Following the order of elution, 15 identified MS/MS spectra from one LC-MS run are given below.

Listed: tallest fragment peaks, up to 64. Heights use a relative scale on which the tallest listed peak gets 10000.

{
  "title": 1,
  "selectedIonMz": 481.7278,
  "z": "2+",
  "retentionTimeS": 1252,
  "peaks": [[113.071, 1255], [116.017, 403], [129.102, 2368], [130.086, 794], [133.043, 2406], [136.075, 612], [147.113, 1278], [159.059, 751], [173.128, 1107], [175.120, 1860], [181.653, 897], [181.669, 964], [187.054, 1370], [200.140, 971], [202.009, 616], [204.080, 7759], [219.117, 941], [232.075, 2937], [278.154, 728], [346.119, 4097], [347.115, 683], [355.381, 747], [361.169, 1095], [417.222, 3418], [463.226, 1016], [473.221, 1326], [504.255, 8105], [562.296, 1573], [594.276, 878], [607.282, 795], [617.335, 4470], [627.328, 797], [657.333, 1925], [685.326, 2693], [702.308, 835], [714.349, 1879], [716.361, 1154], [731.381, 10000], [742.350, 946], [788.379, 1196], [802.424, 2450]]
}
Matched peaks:
| m/z | ion |
|---|---|
| 175.120 | y1 |
| 417.222 | y4 |
| 504.255 | y5 |
| 617.335 | y6 |
| 731.381 | y7 |
| 802.424 | y8 |
| 232.075 | b2 |
| 346.119 | b3 |
| 714.349 | y7-NH3 |
| 133.043 | a1 |
| 204.080 | a2 |
Suggested sequence: C(cam)ANLSGGQR
Assignment confidence: 99%
Other contenders: n/a
Source protein: Probable conserved ATP-binding protein ABC transporter (Rv1687c, O33189)

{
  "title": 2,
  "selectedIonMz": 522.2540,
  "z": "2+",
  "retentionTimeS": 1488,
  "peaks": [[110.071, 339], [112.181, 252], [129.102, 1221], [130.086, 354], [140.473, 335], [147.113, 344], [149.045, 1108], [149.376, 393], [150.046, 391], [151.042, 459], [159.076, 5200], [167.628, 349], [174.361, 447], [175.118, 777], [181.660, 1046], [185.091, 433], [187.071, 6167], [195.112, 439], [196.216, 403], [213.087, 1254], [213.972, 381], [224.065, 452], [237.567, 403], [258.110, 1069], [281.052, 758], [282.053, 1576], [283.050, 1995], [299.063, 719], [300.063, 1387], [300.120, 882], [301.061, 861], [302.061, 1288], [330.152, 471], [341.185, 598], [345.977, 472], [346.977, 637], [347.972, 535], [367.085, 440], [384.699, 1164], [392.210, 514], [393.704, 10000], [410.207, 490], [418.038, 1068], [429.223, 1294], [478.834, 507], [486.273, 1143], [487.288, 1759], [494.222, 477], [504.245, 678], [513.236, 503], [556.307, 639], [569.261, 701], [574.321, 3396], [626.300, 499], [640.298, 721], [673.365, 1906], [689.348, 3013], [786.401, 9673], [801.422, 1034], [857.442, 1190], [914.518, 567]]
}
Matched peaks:
| m/z | ion |
|---|---|
| 147.113 | y1 |
| 487.288 | y5 |
| 574.321 | y6 |
| 689.348 | y7 |
| 786.401 | y8 |
| 393.704 | y8²⁺ |
| 857.442 | y9 |
| 429.223 | y9²⁺ |
| 187.071 | b2 |
| 258.110 | b3 |
| 129.102 | y1-H2O |
| 130.086 | y1-NH3 |
| 556.307 | y6-H2O |
| 384.699 | y8-H2O²⁺ |
| 159.076 | a2 |
| 185.091 | int SP |
| 213.087 | int PD |
| 300.120 | int PDS |
| 341.185 | int PTAA |
| 569.261 | int PDSPTA |
Suggested sequence: DAAPDSPTAAK
Assignment confidence: 99%
Other contenders: n/a
Source protein: Uncharacterized protein Rv0441c (Rv0441c, P9WKW3)

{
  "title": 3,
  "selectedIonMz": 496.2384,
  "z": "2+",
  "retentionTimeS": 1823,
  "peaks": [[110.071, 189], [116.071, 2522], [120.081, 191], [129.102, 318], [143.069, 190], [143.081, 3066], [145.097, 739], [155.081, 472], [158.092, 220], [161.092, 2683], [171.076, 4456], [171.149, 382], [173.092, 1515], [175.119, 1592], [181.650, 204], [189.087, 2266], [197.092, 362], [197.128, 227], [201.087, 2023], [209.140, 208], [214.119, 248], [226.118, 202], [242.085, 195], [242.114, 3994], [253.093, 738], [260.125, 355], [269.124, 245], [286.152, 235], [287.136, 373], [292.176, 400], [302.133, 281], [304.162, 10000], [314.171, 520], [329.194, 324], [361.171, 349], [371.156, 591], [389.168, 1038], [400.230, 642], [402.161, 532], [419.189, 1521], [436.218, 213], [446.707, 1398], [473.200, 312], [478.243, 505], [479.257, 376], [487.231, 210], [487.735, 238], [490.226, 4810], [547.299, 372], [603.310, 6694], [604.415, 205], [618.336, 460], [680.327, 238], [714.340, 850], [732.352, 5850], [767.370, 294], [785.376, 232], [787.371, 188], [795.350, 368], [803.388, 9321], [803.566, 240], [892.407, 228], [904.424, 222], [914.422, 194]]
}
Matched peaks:
| m/z | ion |
|---|---|
| 175.119 | y1 |
| 304.162 | y2 |
| 419.189 | y3 |
| 490.226 | y4 |
| 603.310 | y5 |
| 732.352 | y6 |
| 803.388 | y7 |
| 189.087 | b2 |
| 260.125 | b3 |
| 389.168 | b4 |
| 158.092 | y1-NH3 |
| 286.152 | y2-H2O |
| 287.136 | y2-NH3 |
| 402.161 | y3-NH3 |
| 473.200 | y4-NH3 |
| 714.340 | y6-H2O |
| 785.376 | y7-H2O |
| 171.076 | b2-H2O |
| 242.114 | b3-H2O |
| 371.156 | b4-H2O |
| 161.092 | a2 |
| 361.171 | a4 |
| 487.231 | p-H2O²⁺ |
| 145.097 | int TA-CO |
| 155.081 | int TA-H2O |
| 173.092 | int TA |
| 201.087 | int AE |
| 302.133 | int TAE |
| 314.171 | int AEL |
| 487.735 | p-H2O²⁺ 13C |
Suggested sequence: STAELADER
Assignment confidence: 99%
Other contenders: n/a
Source protein: Malate dehydrogenase (mdh, P9WK13)
Looks chimeric with: DHEENKDAFAGPR (3+), giving b2 253.093, y3 329.194, y4 400.230, y5 547.299, y6 618.336

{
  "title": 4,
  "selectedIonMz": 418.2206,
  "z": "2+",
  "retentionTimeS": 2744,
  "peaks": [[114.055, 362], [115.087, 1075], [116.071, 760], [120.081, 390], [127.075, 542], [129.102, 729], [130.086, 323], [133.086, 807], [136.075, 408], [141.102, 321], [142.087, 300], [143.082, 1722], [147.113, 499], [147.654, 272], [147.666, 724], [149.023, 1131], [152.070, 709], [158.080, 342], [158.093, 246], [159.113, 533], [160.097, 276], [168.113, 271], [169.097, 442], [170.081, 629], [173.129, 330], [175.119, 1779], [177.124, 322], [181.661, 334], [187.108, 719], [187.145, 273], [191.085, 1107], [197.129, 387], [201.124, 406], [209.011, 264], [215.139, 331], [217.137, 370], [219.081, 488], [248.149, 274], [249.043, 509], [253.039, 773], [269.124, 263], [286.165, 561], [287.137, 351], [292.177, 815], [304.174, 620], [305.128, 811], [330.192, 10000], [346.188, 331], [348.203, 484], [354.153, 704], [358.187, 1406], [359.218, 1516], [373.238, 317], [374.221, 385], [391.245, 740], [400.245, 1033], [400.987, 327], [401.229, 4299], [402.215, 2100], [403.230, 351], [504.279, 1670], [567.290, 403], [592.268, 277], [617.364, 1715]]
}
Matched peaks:
| m/z | ion |
|---|---|
| 175.119 | y1 |
| 403.230 | y3 |
| 504.279 | y4 |
| 617.364 | y5 |
| 219.081 | b2 |
| 158.093 | y1-NH3 |
| 287.137 | y2-NH3 |
| 191.085 | a2 |
Suggested sequence: SMITVER
Assignment confidence: 90%
Other contenders: n/a
Source protein: Pyrrolidone-carboxylate peptidase (pcp, P9WIJ5)

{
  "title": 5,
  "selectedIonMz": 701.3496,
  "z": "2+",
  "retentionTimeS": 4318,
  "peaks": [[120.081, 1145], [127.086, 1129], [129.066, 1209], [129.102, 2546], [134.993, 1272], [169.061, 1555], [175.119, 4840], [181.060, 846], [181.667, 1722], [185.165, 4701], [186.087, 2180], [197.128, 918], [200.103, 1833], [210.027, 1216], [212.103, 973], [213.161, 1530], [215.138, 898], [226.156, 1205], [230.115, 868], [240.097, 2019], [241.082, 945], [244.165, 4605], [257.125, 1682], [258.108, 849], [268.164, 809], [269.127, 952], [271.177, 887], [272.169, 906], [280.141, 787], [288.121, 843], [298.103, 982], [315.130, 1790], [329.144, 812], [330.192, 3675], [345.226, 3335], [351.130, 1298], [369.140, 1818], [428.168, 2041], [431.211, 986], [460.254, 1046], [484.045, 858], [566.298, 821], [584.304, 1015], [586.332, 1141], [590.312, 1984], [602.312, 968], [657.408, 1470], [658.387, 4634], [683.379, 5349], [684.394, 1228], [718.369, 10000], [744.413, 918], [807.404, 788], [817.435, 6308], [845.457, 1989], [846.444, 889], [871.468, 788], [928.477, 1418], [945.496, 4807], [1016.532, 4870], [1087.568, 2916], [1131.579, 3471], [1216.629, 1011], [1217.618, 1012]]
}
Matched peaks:
| m/z | ion |
|---|---|
| 175.119 | y1 |
| 590.312 | y5 |
| 718.369 | y7 |
| 817.435 | y8 |
| 945.496 | y9 |
| 1016.532 | y10 |
| 1087.568 | y11 |
| 186.087 | b2 |
| 315.130 | b3 |
| 271.177 | y2-NH3 |
| 431.211 | y3-NH3 |
| 928.477 | y9-NH3 |
| 169.061 | b2-NH3 |
| 298.103 | b3-NH3 |
| 369.140 | b4-NH3 |
| 200.103 | int GAA |
| 329.144 | int QEA |
Suggested sequence: GQEAAQVGAAAC(cam)LR
Assignment confidence: 99%
Other contenders: n/a
Source protein: 3-methyl-2-oxobutanoate dehydrogenase subunit alpha (bkdA, P9WIS3)

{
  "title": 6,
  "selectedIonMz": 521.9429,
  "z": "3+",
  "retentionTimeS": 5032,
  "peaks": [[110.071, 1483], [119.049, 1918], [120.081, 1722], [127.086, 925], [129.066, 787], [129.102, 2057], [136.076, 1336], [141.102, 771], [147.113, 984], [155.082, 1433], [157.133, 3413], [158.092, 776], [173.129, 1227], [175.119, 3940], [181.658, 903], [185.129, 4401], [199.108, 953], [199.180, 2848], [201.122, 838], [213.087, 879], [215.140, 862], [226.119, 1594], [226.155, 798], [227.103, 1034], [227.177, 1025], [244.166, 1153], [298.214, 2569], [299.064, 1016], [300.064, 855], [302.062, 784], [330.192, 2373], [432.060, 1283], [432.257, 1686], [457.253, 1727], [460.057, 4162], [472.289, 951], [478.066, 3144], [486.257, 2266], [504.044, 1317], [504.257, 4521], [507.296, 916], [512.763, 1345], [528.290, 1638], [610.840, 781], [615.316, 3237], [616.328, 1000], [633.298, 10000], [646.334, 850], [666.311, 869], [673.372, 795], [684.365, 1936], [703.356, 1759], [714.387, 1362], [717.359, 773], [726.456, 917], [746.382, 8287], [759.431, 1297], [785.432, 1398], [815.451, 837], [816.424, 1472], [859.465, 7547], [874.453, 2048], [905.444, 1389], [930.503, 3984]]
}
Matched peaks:
| m/z | ion |
|---|---|
| 175.119 | y1 |
| 457.253 | y4 |
| 528.290 | y5 |
| 615.316 | y6 |
| 714.387 | y7 |
| 785.432 | y8 |
| 610.840 | y13²⁺ |
| 666.311 | b7 |
| 158.092 | y1-NH3 |
Suggested sequence: EDVPPGALAVSAGPQR
Assignment confidence: 90%
Other contenders: n/a
Source protein: Bifunctional protein GlmU (glmU, P9WMN3)
Looks chimeric with: IALIESQGGR (2+), giving b2 185.129, b3 298.214, y6 633.298, y7 746.382, y8 859.465, y9 930.503

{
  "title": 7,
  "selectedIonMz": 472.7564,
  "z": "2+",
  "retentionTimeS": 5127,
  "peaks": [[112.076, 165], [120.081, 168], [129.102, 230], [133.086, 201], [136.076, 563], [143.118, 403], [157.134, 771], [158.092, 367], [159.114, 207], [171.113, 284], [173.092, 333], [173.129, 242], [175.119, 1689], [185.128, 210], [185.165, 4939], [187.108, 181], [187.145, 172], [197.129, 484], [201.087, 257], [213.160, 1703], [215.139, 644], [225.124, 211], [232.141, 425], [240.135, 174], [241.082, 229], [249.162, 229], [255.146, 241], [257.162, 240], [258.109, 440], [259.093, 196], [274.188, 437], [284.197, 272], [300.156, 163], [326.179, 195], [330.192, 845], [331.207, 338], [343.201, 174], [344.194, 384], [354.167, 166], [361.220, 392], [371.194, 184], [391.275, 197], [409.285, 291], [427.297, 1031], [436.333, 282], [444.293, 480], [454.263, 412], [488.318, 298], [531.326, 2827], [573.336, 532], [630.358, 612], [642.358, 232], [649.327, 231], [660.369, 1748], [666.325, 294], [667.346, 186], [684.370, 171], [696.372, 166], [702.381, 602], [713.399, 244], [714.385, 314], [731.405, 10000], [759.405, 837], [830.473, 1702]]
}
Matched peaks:
| m/z | ion |
|---|---|
| 175.119 | y1 |
| 232.141 | y2 |
| 331.207 | y3 |
| 444.293 | y4 |
| 573.336 | y5 |
| 702.381 | y6 |
| 158.092 | y1-NH3 |
| 684.370 | y6-H2O |
| 225.124 | b2-H2O |
| 354.167 | b3-H2O |
| 215.139 | a2 |
Suggested sequence: ELEELVGR
Assignment confidence: 90%
Other contenders: n/a
Source protein: Putative diacyglycerol O-acyltransferase Rv1425 (Rv1425, P9WKC1)
Looks chimeric with: IVAEGLSVR (2+), giving b2 213.160, y2 274.188, b3 284.197, y3 361.220, y5 531.326, y6 660.369, y7 731.405, y8 830.473

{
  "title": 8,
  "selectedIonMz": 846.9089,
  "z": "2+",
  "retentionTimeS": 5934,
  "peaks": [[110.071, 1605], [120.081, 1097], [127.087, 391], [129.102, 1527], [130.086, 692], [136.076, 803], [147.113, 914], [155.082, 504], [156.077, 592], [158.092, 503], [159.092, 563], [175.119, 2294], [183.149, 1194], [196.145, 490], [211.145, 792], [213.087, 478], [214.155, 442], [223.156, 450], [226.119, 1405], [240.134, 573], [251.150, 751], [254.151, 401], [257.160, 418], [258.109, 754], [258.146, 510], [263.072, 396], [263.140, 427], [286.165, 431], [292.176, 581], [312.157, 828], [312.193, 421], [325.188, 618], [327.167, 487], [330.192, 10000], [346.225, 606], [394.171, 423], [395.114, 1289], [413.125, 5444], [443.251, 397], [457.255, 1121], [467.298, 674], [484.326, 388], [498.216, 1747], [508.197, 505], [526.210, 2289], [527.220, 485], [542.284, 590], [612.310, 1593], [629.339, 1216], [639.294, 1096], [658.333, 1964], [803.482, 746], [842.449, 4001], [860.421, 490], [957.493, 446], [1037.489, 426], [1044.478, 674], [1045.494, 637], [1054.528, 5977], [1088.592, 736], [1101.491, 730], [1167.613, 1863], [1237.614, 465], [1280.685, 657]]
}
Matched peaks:
| m/z | ion |
|---|---|
| 175.119 | y1 |
| 629.339 | y5 |
| 842.449 | y8 |
| 1054.528 | y10 |
| 1167.613 | y11 |
| 413.125 | b3 |
| 526.210 | b4 |
| 639.294 | b5 |
| 158.092 | y1-NH3 |
| 612.310 | y5-NH3 |
| 395.114 | b3-H2O |
| 508.197 | b4-H2O |
| 498.216 | a4 |
| 183.149 | int LP-CO |
| 211.145 | int LP |
| 213.087 | int PD |
| 223.156 | int HL-CO |
| 226.119 | int PQ |
| 251.150 | int HL |
| 254.151 | int GVP |
| 325.188 | int VPQ |
| 327.167 | int PQT |
| 110.071 | immonium H |
Suggested sequence: C(cam)DHLLPDGGVPQTQR
Assignment confidence: 99%
Other contenders: n/a
Source protein: Cysteine dioxygenase (Rv1065, O53413)

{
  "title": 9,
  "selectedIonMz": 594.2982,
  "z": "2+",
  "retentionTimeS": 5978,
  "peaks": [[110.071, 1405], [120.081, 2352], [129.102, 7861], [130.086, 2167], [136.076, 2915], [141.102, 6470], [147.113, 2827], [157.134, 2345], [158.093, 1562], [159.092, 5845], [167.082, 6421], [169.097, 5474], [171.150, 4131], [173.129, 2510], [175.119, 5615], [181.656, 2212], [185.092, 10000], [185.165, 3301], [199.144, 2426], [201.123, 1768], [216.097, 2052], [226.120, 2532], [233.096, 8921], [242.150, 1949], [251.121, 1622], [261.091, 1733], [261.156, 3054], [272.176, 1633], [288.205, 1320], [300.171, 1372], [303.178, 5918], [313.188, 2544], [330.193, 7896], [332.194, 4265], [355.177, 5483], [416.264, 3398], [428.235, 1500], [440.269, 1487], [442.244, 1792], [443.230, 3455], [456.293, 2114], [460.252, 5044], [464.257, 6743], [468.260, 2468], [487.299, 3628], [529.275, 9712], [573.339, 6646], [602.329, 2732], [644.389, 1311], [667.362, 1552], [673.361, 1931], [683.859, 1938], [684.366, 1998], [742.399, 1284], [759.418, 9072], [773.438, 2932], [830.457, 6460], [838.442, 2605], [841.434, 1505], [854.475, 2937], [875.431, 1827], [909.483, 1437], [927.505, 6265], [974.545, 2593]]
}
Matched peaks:
| m/z | ion |
|---|---|
| 147.113 | y1 |
| 261.156 | y2 |
| 332.194 | y3 |
| 460.252 | y4 |
| 573.339 | y5 |
| 759.418 | y6 |
| 830.457 | y7 |
| 927.505 | y8 |
| 464.257 | y8²⁺ |
| 261.091 | b2 |
| 129.102 | y1-H2O |
| 130.086 | y1-NH3 |
| 442.244 | y4-H2O |
| 443.230 | y4-NH3 |
| 233.096 | a2 |
| 313.188 | int LQA |
| 355.177 | int PAW |
| 468.260 | int PAWL |
| 667.362 | int PAWLQA |
| 159.092 | immonium W |
Suggested sequence: EMPAWLQANK
Assignment confidence: 99%
Other contenders: n/a
Source protein: Diacylglycerol acyltransferase/mycolyltransferase Ag85C (fbpC, P9WQN9)

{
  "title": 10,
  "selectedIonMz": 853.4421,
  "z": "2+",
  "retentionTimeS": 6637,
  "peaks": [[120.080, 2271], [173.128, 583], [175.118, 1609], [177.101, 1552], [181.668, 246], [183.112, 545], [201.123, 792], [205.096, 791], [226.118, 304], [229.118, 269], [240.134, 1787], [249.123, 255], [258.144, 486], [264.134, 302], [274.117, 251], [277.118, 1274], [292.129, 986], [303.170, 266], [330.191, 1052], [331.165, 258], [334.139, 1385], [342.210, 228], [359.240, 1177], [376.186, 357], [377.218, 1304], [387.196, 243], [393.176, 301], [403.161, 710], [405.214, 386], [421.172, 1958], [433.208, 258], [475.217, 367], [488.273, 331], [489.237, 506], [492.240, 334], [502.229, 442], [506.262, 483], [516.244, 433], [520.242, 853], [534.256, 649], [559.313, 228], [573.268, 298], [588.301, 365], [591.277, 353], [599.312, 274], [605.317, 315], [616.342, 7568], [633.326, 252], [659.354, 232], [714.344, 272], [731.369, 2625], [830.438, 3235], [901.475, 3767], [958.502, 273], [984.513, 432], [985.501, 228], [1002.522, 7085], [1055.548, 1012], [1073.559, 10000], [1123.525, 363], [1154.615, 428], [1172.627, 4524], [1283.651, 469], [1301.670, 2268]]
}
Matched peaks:
| m/z | ion |
|---|---|
| 175.118 | y1 |
| 359.240 | y3 |
| 616.342 | y6 |
| 731.369 | y7 |
| 830.438 | y8 |
| 901.475 | y9 |
| 1002.522 | y10 |
| 1073.559 | y11 |
| 1172.627 | y12 |
| 1301.670 | y13 |
| 201.123 | b2 |
| 258.144 | b3 |
| 405.214 | b4 |
| 534.256 | b5 |
| 633.326 | b6 |
| 342.210 | y3-NH3 |
| 599.312 | y6-NH3 |
| 714.344 | y7-NH3 |
| 984.513 | y10-H2O |
| 985.501 | y10-NH3 |
| 1055.548 | y11-H2O |
| 1154.615 | y12-H2O |
| 1283.651 | y13-H2O |
| 183.112 | b2-H2O |
| 240.134 | b3-H2O |
| 516.244 | b5-H2O |
| 173.128 | a2 |
| 377.218 | a4 |
| 506.262 | a5 |
| 177.101 | int GF-CO |
| 205.096 | int GF |
| 229.118 | int EV |
| 249.123 | int FE-CO |
| 274.117 | int SGF-H2O |
| 277.118 | int FE |
| 292.129 | int SGF |
| 334.139 | int GFE |
| 376.186 | int FEV |
| 421.172 | int SGFE |
| 433.208 | int GFEV |
| 120.080 | immonium F |
Suggested sequence: LSGFEVATAVDGAEALR
Assignment confidence: 99%
Other contenders: n/a
Source protein: Transcriptional regulatory protein PrrA (prrA, P9WGM1)

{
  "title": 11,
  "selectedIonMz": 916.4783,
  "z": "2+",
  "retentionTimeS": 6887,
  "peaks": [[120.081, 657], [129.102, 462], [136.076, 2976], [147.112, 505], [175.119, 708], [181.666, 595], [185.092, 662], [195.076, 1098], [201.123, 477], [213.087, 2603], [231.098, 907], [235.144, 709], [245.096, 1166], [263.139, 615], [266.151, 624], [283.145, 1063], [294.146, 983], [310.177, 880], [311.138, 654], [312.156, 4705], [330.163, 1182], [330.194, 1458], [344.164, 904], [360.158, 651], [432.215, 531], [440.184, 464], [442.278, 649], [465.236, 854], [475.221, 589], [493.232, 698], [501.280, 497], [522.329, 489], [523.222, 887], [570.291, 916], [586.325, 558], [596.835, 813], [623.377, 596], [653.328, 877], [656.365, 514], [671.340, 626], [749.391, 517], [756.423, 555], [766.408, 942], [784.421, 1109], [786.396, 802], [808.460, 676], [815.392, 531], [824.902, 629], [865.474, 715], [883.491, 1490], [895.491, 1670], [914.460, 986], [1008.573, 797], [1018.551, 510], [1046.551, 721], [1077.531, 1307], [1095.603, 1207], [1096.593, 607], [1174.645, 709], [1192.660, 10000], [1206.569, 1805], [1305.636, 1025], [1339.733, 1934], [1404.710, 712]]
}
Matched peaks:
| m/z | ion |
|---|---|
| 147.112 | y1 |
| 310.177 | y2 |
| 522.329 | y4 |
| 623.377 | y5 |
| 808.460 | y7 |
| 895.491 | y8 |
| 1008.573 | y9 |
| 1095.603 | y10 |
| 1192.660 | y11 |
| 596.835 | y11²⁺ |
| 1339.733 | y12 |
| 231.098 | b2 |
| 330.163 | b3 |
| 493.232 | b4 |
| 129.102 | y1-H2O |
| 1174.645 | y11-H2O |
| 213.087 | b2-H2O |
| 312.156 | b3-H2O |
| 475.221 | b4-H2O |
| 465.236 | a4 |
| 185.092 | int PS |
| 201.123 | int TV |
| 235.144 | int VY-CO |
| 263.139 | int VY |
| 283.145 | int YF-CO |
| 311.138 | int YF |
| 570.291 | int PSLSGQ |
| 120.081 | immonium F |
| 136.076 | immonium Y |
Suggested sequence: ETVYFPSLSGQTLVYK
Assignment confidence: 99%
Other contenders: n/a
Source protein: Glutamate synthase [NADPH] large chain (gltB, P96218)

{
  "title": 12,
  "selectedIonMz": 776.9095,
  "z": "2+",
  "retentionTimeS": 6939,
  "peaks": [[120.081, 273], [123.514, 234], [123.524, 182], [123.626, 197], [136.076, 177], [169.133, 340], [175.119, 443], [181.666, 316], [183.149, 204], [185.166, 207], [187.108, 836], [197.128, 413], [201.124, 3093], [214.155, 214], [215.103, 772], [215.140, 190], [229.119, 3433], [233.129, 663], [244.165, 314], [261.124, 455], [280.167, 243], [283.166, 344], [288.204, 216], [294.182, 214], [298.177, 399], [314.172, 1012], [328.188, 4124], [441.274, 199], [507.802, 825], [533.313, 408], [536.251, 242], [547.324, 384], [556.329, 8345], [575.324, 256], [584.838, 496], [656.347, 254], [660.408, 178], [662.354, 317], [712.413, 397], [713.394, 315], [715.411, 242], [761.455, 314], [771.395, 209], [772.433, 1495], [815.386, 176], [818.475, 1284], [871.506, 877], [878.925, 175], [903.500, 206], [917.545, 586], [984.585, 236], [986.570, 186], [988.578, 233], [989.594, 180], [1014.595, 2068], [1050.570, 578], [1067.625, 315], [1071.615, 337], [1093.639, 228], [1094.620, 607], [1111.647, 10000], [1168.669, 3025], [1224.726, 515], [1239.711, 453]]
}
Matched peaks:
| m/z | ion |
|---|---|
| 244.165 | y2 |
| 575.324 | y5 |
| 662.354 | y6 |
| 903.500 | y8 |
| 1050.570 | y9 |
| 986.570 | y9-CH4SO |
| 215.140 | a2 |
| 120.081 | immonium F |
| 136.076 | immonium Y |
Suggested sequence: LEPYFQISAM(ox)LPK
Assignment confidence: 90%
Other contenders: n/a
Source protein: Protein Rv0740 (Rv0740, O53803)
Looks chimeric with: DVVAPSLVGGLAGEIR (2+), giving y1 175.119, b2 215.103, y2 288.204, b3 314.172, y7 715.411, y8 772.433, y9 871.506, y10 984.585, y11 1071.615, y12 1168.669, y13 1239.711

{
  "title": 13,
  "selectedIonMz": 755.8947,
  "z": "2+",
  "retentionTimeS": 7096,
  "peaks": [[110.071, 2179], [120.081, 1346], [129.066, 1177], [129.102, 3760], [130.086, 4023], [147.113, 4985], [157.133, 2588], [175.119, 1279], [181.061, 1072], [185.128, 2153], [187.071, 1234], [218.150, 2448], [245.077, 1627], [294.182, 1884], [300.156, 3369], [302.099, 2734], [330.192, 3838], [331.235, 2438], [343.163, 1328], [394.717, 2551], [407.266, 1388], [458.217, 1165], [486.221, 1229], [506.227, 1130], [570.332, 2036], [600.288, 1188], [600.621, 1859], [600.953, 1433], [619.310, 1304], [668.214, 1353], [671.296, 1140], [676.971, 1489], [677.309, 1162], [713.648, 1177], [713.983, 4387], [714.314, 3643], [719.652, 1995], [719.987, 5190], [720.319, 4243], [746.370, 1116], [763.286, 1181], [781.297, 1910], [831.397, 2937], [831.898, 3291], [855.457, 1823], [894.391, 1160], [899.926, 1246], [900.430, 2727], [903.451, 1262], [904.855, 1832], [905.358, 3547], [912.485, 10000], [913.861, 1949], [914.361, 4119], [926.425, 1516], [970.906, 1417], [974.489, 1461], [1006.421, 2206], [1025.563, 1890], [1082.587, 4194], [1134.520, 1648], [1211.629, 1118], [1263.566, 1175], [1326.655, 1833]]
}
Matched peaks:
| m/z | ion |
|---|---|
| 147.113 | y1 |
| 294.182 | y2 |
| 407.266 | y3 |
| 570.332 | y4 |
| 855.457 | y7 |
| 912.485 | y8 |
| 1025.563 | y9 |
| 1082.587 | y10 |
| 1211.629 | y11 |
| 1326.655 | y12 |
| 185.128 | b2 |
| 300.156 | b3 |
| 486.221 | b5 |
| 129.102 | y1-H2O |
| 130.086 | y1-NH3 |
| 157.133 | a2 |
| 302.099 | int DEG |
| 343.163 | int IGGD |
| 120.081 | immonium F |
Suggested sequence: LADEGIGGDIYLFK
Assignment confidence: 99%
Other contenders: n/a
Source protein: Pup--protein ligase (pafA, P9WNU7)

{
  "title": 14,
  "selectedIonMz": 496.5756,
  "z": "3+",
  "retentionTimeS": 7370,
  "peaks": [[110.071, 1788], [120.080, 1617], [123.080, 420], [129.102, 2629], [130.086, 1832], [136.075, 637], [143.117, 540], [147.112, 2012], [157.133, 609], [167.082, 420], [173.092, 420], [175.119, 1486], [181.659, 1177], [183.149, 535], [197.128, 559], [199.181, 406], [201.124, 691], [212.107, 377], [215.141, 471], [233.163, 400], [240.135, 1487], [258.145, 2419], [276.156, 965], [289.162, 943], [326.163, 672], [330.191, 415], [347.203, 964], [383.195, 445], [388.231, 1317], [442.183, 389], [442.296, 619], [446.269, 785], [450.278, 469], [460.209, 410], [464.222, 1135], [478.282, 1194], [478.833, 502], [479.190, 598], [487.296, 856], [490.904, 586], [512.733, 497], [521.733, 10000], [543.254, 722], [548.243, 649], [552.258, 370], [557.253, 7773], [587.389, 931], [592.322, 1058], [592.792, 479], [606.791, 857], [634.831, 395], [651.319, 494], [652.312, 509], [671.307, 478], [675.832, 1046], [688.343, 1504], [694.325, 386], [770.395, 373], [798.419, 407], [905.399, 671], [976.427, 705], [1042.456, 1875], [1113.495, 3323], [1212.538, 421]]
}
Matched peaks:
| m/z | ion |
|---|---|
| 147.112 | y1 |
| 276.156 | y2 |
| 446.269 | y4 |
| 675.832 | y11²⁺ |
| 212.107 | b3²⁺ |
| 651.319 | b5 |
| 326.163 | b5²⁺ |
| 464.222 | b7²⁺ |
| 1042.456 | b8 |
| 521.733 | b8²⁺ |
| 1113.495 | b9 |
| 557.253 | b9²⁺ |
| 606.791 | b10²⁺ |
| 671.307 | b11²⁺ |
| 129.102 | y1-H2O |
| 130.086 | y1-NH3 |
| 258.145 | y2-H2O |
| 512.733 | b8-H2O²⁺ |
| 548.243 | b9-H2O²⁺ |
| 490.904 | p-NH3³⁺ |
| 110.071 | immonium H |
| 120.080 | immonium F |
Suggested sequence: HERVEFEDAVEK
Assignment confidence: 99%
Other contenders: n/a
Source protein: NADH-quinone oxidoreductase subunit C (nuoC, P9WJH3)

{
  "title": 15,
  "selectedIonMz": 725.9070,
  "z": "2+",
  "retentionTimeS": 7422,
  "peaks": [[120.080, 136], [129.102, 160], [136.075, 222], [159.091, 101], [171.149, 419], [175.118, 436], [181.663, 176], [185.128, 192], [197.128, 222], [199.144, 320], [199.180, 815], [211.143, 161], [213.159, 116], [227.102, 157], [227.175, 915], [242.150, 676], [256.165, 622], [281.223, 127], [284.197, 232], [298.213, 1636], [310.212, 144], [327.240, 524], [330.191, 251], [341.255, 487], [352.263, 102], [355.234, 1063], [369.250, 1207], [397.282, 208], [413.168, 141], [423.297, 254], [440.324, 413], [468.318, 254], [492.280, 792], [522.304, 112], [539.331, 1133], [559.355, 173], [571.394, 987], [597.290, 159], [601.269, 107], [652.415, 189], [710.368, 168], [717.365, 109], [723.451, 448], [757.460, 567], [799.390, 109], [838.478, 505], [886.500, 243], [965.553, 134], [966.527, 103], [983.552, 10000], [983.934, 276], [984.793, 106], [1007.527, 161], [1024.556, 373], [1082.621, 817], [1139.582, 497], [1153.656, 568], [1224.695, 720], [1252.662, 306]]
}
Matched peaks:
| m/z | ion |
|---|---|
| 175.118 | y1 |
| 539.331 | y5 |
| 652.415 | y6 |
| 723.451 | y7 |
| 838.478 | y8 |
| 1024.556 | y9 |
| 1139.582 | y10 |
| 1252.662 | y11 |
| 199.144 | b2 |
| 522.304 | y5-NH3 |
| 1007.527 | y9-NH3 |
| 171.149 | a2 |
| 159.091 | immonium W |
Suggested sequence: VVLDWDALPPVAR
Assignment confidence: 99%
Other contenders: n/a
Source protein: Possible exported protein (Rv0633c, P96923)
Looks chimeric with: LLAAVPEADALLVR (2+), giving b2 227.175, b3 298.213, b4 369.250, b5 468.318, y5 571.394, y7 757.460, y8 886.500, y9 983.552, y10 1082.621, y11 1153.656, y12 1224.695

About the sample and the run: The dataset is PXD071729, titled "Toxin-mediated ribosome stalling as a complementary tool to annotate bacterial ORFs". The sample was prepared from Mycobacterium tuberculosis H37Rv. The proteins underwent trypsin digestion. Instrument of acquisition: Orbitrap Eclipse.